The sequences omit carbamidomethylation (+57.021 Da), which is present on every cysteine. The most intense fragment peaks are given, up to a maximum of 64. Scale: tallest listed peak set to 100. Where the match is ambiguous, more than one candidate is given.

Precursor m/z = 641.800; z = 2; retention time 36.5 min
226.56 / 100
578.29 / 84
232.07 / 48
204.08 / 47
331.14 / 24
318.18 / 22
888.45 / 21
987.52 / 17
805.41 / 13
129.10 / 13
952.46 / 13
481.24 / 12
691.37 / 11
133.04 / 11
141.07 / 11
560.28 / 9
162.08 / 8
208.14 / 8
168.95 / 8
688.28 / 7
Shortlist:
- CAVM(ox)NLPYGGGK, probability 99%
Intensity explained: 70% | Measured neutral mass: 1281.585 Da | Order not fixed by the main ion series: C1-A2, G9-K12
Annotated peaks: 318.18 [y4], 481.24 [y5 +Y], 578.29 [y6 +P], 691.37 [y7 +L], 805.41 [y8 +N], 952.46 [y9 +M(ox)], 232.07 [b2 +CA], 331.14 [b3 +V], 129.10 [y1-H2O], 888.45 [y9-CH4SO], 987.52 [y10-CH4SO], 688.28 [b6-NH3], 133.04 [a1], 204.08 [a2]

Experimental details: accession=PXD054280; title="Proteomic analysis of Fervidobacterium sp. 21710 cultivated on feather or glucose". Recorded for this sample: organism: Fervidobacterium sp; strain: DSM 21710; genome: CP126500. Proteolytic enzyme: trypsin. Instrument | Orbitrap Exploris 480.